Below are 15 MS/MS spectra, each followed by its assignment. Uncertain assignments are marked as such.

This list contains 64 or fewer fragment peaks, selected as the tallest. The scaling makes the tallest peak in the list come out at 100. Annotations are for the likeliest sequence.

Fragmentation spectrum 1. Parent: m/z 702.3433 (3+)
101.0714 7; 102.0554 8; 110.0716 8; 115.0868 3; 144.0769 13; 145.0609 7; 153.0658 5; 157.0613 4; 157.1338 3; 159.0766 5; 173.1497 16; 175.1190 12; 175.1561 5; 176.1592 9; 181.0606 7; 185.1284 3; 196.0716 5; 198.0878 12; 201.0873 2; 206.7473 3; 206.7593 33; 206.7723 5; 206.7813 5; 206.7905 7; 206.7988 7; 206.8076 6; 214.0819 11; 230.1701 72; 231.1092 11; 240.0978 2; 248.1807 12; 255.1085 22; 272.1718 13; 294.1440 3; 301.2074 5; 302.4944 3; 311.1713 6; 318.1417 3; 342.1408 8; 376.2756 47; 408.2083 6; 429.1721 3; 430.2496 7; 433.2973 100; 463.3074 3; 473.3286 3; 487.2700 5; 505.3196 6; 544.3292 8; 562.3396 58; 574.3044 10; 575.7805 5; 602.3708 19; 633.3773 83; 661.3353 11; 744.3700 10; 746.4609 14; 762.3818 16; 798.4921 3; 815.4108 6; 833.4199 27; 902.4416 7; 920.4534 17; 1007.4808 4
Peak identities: 376.2756 (y1+), 433.2973 (y2+), 562.3396 (y3+), 633.3773 (y4+), 746.4609 (y5+), 301.2074 (b1+), 430.2496 (b2+), 487.2700 (b3+), 574.3044 (b4+), 661.3353 (b5+), 762.3818 (b6+), 833.4199 (b7+), 920.4534 (b8+), 1007.4808 (b9+), 544.3292 (y3-H2O+), 744.3700 (b6-H2O+), 815.4108 (b7-H2O+), 902.4416 (b8-H2O+), 145.0609 (int. GS), 157.1338 (int. LA-CO), 159.0766 (int. AS), 185.1284 (int. LA), 201.0873 (int. AE), 101.0714 (immonium Q), 102.0554 (immonium E), 230.1701 (whole tag)
Interpretation: [TMT6plex]-AEGSSTASSGS[Phospho]QLAEGK[TMT6plex]
P(correct): 90%
Alternative assignments: [TMT6plex]-AEGSSTASS[Phospho]GSQLAEGK[TMT6plex] (confidence 10%)
Same sequence; the site is what is uncertain.
Calculated monoisotopic mass: 2104.0091 Da
Protein: Constitutive coactivator of PPAR-gamma-like protein 1 (FAM120A, Q9NZB2)
Residues whose order the peaks leave open: G10-Q12

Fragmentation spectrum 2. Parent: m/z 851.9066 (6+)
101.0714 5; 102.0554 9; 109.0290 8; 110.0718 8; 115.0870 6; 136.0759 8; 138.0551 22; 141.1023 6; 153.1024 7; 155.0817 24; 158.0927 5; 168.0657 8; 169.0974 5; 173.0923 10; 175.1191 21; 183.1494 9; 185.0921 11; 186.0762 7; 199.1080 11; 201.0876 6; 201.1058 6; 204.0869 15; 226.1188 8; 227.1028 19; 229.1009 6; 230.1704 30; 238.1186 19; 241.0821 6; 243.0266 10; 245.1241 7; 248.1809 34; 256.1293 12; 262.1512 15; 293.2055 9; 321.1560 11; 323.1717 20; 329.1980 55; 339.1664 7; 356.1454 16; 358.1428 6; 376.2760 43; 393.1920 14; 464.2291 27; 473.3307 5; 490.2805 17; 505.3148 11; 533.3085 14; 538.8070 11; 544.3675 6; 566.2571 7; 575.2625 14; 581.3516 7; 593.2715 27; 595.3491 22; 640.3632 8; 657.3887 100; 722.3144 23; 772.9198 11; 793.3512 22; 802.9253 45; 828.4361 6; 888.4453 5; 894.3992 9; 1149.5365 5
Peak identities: no ion series assigned
Interpretation: unassigned

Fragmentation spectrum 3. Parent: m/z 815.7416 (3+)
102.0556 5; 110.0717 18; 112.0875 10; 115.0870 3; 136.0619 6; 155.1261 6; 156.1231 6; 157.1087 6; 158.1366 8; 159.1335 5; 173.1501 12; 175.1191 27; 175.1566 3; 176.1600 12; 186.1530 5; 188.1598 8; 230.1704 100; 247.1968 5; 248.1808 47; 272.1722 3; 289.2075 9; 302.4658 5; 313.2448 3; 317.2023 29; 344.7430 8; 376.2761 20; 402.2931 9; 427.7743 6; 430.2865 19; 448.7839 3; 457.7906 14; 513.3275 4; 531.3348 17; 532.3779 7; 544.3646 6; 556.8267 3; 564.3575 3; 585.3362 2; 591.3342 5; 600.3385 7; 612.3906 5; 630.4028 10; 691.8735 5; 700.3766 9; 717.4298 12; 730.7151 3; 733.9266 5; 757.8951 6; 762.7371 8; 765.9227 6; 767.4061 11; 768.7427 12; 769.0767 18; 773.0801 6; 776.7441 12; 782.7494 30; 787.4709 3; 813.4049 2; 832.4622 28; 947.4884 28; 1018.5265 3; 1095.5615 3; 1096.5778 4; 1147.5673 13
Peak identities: no ion series assigned
Interpretation: no reliable match

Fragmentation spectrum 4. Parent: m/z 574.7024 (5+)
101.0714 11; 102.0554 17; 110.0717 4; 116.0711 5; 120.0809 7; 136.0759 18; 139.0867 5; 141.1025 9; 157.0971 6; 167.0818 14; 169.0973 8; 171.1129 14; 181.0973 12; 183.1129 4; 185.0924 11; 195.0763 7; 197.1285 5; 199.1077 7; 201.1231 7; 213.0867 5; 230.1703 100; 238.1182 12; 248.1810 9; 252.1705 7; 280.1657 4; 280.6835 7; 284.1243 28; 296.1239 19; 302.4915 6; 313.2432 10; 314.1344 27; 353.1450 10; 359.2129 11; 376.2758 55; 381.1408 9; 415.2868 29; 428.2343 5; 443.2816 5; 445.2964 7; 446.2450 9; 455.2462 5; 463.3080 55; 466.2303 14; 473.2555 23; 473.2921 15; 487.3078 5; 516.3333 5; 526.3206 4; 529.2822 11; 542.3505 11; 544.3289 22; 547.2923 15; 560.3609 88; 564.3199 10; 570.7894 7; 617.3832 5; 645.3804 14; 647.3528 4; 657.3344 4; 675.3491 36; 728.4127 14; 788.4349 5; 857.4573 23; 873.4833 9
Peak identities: no ion series assigned
Interpretation: unidentified

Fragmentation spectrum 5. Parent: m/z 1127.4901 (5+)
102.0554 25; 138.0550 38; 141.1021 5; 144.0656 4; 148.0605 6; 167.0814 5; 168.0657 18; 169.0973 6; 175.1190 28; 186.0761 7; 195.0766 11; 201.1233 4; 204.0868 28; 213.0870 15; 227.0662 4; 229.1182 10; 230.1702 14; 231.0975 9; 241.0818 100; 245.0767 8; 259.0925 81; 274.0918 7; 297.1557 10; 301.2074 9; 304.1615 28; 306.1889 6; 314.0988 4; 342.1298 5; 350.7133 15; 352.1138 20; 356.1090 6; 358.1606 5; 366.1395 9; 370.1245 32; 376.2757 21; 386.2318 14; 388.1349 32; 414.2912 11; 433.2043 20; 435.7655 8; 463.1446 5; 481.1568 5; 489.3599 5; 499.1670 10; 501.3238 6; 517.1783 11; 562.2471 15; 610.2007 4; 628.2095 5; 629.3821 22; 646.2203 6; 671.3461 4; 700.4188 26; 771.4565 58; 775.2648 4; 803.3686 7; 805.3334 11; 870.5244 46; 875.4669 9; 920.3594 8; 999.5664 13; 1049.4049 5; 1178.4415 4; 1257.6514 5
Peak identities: no ion series assigned
Interpretation: no confident match

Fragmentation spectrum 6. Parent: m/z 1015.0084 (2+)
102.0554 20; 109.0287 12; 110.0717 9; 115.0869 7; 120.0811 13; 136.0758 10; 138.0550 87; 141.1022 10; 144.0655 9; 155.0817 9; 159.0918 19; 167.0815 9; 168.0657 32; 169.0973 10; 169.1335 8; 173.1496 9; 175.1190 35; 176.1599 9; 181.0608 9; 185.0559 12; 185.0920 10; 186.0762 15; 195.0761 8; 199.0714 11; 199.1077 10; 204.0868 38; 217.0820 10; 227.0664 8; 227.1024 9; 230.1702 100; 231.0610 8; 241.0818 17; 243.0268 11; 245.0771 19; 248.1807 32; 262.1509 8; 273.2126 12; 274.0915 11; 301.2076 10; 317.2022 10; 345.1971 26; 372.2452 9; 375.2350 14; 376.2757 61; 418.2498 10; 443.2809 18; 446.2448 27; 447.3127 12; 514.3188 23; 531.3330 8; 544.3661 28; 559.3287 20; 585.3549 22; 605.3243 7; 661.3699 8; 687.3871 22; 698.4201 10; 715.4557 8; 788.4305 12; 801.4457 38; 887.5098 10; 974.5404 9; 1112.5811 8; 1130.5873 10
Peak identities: 175.1190 (y1+), 262.1509 (y2+), 375.2350 (y3+), 605.3243 (y5+), 801.4457 (y7+), 345.1971 (b1+), 446.2448 (b2+), 559.3287 (b3+), 687.3871 (b4+), 788.4305 (b5+), 887.5098 (b6+), 974.5404 (b7+), 1130.5873 (b9-H3PO4+), 317.2022 (a1+), 418.2498 (a2+), 531.3330 (a3+), 102.0554 (immonium E), 230.1702 (whole tag)
Interpretation: [TMT6plex]-DTLQTVSSS[Phospho]PVTEISR
P(correct): 80%
Alternative assignments: [TMT6plex]-DTLQTVSS[Phospho]SPVTEISR (confidence 15%)
Same sequence; the site is what is uncertain.
Protein: Ligand-dependent nuclear receptor-interacting factor 1 (LRIF1, Q5T3J3)

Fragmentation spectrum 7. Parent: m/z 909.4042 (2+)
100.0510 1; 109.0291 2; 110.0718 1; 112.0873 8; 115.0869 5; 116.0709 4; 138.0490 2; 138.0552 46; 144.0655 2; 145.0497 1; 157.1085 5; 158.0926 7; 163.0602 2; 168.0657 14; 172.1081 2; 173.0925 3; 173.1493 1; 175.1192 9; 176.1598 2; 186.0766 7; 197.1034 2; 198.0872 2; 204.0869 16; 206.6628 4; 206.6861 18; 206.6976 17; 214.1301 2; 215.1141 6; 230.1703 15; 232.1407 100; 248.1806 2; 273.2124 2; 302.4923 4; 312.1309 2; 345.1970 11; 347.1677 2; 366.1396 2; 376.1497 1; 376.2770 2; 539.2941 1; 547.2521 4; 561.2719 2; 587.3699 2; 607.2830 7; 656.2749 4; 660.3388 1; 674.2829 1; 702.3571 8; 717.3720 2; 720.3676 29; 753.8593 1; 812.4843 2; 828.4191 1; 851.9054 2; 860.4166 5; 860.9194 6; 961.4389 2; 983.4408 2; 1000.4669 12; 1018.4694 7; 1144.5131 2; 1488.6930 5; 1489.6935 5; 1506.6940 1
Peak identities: 175.1192 (y1+), 232.1407 (y2+), 347.1677 (y3+), 607.2830 (y5+), 720.3676 (y6+), 345.1970 (b1+), 157.1085 (y1-H2O+), 158.0926 (y1-NH3+), 214.1301 (y2-H2O+), 215.1141 (y2-NH3+), 702.3571 (y6-H2O+), 961.4389 (y9-H3PO4+), 828.4191 (b6-H3PO4+), 1000.4669 (b8-H3PO4+), 1488.6930 (b12-H3PO4+), 860.4166 (prec-H3PO4++), 376.1497 (int. PYD), 112.0873 (immonium R-NH3), 230.1703 (whole tag), 860.9194 (prec-H3PO4++ isotope), 1489.6935 (b12-H3PO4+ isotope)
Interpretation: [TMT6plex]-DNGSRS[Phospho]GDLPYDGR
P(correct): 75%
Alternative assignments: [TMT6plex]-DNGS[Phospho]RSGDLPYDGR (confidence 20%)
Same sequence; the site is what is uncertain.
Protein: Lipolysis-stimulated lipoprotein receptor (LSR, Q86X29)

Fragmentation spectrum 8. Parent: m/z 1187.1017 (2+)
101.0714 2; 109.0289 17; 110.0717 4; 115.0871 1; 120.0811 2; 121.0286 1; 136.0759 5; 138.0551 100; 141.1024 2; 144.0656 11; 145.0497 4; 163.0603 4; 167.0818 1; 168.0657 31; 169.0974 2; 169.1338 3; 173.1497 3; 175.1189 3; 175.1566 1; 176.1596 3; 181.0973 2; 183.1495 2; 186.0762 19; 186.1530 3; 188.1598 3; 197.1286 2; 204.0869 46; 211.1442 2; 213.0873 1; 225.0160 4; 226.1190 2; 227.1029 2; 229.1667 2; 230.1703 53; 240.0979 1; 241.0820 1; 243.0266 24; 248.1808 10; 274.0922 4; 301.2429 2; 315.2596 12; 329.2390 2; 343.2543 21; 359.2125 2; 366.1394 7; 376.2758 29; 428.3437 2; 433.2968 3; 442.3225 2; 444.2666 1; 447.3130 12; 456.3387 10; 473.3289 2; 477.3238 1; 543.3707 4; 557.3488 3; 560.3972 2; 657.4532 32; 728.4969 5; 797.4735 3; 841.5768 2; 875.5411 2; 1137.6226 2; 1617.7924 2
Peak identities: no ion series assigned
Interpretation: unassigned

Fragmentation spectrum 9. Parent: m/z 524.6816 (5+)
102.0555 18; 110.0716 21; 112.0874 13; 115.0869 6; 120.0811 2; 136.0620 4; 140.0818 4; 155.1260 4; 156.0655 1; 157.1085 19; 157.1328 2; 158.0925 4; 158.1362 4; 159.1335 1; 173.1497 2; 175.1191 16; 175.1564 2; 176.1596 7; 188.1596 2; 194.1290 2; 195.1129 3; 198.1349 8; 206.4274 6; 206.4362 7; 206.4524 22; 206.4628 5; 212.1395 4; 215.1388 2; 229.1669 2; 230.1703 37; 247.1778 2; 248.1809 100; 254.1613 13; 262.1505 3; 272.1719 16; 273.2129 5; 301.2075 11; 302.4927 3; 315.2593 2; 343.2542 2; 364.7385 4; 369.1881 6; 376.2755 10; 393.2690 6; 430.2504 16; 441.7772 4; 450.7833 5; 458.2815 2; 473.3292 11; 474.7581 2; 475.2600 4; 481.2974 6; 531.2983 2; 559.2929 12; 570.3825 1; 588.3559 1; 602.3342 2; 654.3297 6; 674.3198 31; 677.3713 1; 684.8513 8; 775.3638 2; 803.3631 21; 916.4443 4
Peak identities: 175.1191 (y1+), 272.1719 (y2+), 393.2690 (y4++), 450.7833 (y5++), 301.2075 (b1+), 430.2504 (b2+), 559.2929 (b3+), 674.3198 (b4+), 803.3631 (b5+), 916.4443 (b6+), 157.1085 (y1-H2O+), 158.0925 (y1-NH3+), 254.1613 (y2-H2O+), 684.8513 (b10-H3PO4++), 273.2129 (a1+), 531.2983 (a3+), 775.3638 (a5+), 369.1881 (int. PRN[Deamidated]), 102.0555 (immonium E), 112.0874 (immonium R-NH3), 230.1703 (whole tag)
Interpretation: [TMT6plex]-AEEDEILNRS[Phospho]PRN[Deamidated]RK[TMT6plex]PR
P(correct): 80%
Alternative assignments: [TMT6plex]-AEEDEILN[Deamidated]RS[Phospho]PRNRK[TMT6plex]PR (confidence 10%)
Protein: Calnexin (CANX, P27824)

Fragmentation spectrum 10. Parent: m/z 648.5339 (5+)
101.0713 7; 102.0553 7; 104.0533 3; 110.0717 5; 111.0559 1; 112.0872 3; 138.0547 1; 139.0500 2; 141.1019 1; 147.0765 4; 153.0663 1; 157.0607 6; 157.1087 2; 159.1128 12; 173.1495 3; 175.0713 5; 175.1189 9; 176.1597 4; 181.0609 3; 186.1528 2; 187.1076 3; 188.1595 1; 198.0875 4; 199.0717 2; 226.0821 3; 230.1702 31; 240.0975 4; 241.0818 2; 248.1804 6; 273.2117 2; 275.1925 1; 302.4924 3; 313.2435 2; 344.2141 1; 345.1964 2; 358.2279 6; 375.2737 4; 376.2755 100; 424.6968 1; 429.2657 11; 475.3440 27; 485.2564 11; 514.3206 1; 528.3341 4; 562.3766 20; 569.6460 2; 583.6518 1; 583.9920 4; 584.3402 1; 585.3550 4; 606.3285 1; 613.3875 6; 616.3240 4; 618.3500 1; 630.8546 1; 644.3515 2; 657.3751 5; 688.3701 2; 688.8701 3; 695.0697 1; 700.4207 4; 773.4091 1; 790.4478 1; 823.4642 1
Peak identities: no ion series assigned
Interpretation: unassigned

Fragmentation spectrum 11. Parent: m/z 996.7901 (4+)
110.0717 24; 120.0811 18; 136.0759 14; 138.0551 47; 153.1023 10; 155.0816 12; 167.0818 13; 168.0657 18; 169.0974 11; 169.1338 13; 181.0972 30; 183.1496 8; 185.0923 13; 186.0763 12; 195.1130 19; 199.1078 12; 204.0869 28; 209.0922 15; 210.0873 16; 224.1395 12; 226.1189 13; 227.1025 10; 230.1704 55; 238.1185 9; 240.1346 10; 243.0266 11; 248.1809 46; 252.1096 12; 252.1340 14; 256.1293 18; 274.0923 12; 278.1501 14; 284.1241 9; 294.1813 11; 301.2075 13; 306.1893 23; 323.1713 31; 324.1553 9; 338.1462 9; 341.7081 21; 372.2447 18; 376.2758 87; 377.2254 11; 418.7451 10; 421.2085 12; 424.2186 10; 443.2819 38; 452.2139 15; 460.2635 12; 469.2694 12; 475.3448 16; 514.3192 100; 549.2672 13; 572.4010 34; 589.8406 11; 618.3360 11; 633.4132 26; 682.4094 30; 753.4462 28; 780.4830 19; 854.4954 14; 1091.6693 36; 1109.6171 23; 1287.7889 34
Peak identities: no ion series assigned
Interpretation: no peptide assigned

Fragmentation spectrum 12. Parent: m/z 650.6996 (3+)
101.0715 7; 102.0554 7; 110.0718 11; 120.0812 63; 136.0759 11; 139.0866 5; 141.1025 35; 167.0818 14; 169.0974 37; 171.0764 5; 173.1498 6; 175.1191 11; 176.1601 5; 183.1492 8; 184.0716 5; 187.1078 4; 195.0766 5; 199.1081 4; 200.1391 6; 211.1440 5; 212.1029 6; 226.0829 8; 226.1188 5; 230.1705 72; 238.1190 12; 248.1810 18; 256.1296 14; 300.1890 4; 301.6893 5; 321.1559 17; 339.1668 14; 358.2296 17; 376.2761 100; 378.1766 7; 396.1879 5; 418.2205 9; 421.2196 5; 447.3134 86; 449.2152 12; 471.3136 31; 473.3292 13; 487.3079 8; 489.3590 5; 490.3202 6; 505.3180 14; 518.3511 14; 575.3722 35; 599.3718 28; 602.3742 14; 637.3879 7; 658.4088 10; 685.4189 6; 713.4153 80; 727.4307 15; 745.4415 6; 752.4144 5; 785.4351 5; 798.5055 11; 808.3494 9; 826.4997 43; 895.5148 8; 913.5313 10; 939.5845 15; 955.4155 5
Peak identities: 376.2761 (y1+), 447.3134 (y2+), 518.3511 (y3+), 575.3722 (y4+), 358.2296 (b2+), 471.3136 (b3+), 599.3718 (b4+), 713.4153 (b5+), 826.4997 (b6+), 939.5845 (b7+), 658.4088 (y5-H3PO4+), 745.4415 (y6-H3PO4+), 449.2152 (y7-NH3++), 913.5313 (y8-H3PO4+), 685.4189 (a5+), 798.5055 (a6+), 141.1025 (int. PA-CO), 169.0974 (int. PA), 183.1492 (int. IP-CO), 211.1440 (int. IP), 238.1190 (int. PAS-H2O), 256.1296 (int. PAS), 101.0715 (immonium Q), 230.1705 (whole tag)
Interpretation: [TMT6plex]-GALQNIIPAST[Phospho]GAAK[TMT6plex]
P(correct): 55%
Alternative assignments: [TMT6plex]-GALQNIIPAS[Phospho]TGAAK[TMT6plex] (confidence 45%)
Same sequence; the site is what is uncertain.
Protein: Glyceraldehyde-3-phosphate dehydrogenase (GAPDH, P04406)

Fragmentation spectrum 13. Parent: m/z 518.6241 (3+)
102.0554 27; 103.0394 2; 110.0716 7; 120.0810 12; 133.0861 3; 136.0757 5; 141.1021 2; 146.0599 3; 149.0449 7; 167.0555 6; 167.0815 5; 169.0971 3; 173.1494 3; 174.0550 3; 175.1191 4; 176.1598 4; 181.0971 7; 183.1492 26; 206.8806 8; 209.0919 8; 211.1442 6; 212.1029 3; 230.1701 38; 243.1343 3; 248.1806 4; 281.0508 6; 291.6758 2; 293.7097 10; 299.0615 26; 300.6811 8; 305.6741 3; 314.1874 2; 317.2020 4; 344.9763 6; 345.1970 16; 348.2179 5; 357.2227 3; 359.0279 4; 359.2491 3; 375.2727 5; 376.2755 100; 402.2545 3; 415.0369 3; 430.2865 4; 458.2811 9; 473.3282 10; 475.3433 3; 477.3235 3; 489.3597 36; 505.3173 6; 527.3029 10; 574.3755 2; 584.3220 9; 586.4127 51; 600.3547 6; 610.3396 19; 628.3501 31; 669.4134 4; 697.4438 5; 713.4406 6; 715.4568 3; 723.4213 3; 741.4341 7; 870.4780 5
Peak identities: 376.2755 (y1+), 489.3597 (y2+), 586.4127 (y3+), 293.7097 (y3++), 715.4568 (y4+), 345.1970 (b1+), 458.2811 (b2+), 359.2491 (y1-NH3+), 697.4438 (y4-H2O+), 527.3029 (b3-H3PO4+), 628.3501 (b4-H3PO4+), 741.4341 (b5-H3PO4+), 870.4780 (b6-H3PO4+), 317.2020 (a1+), 430.2865 (a2+), 183.1492 (int. PL-CO), 211.1442 (int. PL), 243.1343 (int. IE), 102.0554 (immonium E), 230.1701 (whole tag)
Interpretation: [TMT6plex]-DLS[Phospho]TIEPLK[TMT6plex]
P(correct): 55%
Alternative assignments: [TMT6plex]-DIS[Phospho]TLEPLK[TMT6plex] (confidence 30%); [TMT6plex]-DLST[Phospho]IEPLK[TMT6plex] (confidence 15%)

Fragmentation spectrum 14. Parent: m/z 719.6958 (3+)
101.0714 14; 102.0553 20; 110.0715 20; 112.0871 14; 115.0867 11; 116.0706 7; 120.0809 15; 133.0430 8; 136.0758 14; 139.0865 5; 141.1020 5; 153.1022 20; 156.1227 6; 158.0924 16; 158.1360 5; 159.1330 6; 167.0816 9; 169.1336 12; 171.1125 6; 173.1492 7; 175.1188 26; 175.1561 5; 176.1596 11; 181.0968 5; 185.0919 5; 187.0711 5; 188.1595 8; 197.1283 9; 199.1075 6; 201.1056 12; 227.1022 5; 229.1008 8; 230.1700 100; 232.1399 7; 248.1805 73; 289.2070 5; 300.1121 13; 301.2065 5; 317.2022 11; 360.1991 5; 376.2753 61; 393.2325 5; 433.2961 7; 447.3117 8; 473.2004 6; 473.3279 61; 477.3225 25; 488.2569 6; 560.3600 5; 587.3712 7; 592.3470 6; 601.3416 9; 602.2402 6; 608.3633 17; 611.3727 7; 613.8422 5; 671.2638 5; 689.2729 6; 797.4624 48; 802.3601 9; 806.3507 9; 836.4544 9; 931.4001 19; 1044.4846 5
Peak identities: 175.1188 (y1+), 232.1399 (y2+), 360.1991 (y3+), 488.2569 (y4+), 601.3416 (y5+), 797.4624 (y7+), 613.8422 (y10++), 473.2004 (b1+), 602.2402 (b2+), 689.2729 (b3+), 802.3601 (b4+), 931.4001 (b5+), 1044.4846 (b6+), 158.0924 (y1-NH3+), 671.2638 (b3-H2O+), 101.0714 (immonium Q), 102.0553 (immonium E), 112.0871 (immonium R-NH3), 133.0430 (immonium C(cam)), 136.0758 (immonium Y), 230.1700 (whole tag)
Interpretation: [TMT6plex]-Y[Phospho]ESLELC[Carbamidomethyl]RPVLQQGR
P(correct): 98%
Calculated monoisotopic mass: 2156.0652 Da
Protein: Clathrin heavy chain 1 (CLTC, Q00610)
Residues whose order the peaks leave open: C7-R8, P9-V10

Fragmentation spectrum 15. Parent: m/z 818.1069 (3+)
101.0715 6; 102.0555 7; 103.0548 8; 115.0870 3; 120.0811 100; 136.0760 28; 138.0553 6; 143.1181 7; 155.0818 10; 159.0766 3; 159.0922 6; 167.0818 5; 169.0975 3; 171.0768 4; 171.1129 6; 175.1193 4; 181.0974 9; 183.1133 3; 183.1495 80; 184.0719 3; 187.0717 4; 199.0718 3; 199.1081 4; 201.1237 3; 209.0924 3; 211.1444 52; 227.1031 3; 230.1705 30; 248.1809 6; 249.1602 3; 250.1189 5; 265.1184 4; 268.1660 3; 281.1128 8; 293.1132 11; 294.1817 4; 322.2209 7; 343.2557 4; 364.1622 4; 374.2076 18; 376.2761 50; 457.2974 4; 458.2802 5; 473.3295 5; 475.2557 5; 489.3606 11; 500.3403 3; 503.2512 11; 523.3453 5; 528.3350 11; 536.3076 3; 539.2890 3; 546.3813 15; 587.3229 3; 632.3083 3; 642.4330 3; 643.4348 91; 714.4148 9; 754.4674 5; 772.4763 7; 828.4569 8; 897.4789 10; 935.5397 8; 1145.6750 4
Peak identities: no ion series assigned
Interpretation: unidentified

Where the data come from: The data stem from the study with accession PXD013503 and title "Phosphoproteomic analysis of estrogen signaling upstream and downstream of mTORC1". The sample under study is from Homo sapiens. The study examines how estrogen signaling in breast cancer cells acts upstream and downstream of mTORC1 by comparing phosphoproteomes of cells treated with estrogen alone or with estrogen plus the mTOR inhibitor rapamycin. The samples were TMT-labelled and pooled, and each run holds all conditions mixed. Cells digested with trypsin, TMT-labelled, phosphopeptide-enriched and fractionated; LC-MS/MS on a Q Exactive. The instrument in this experiment was Q Exactive.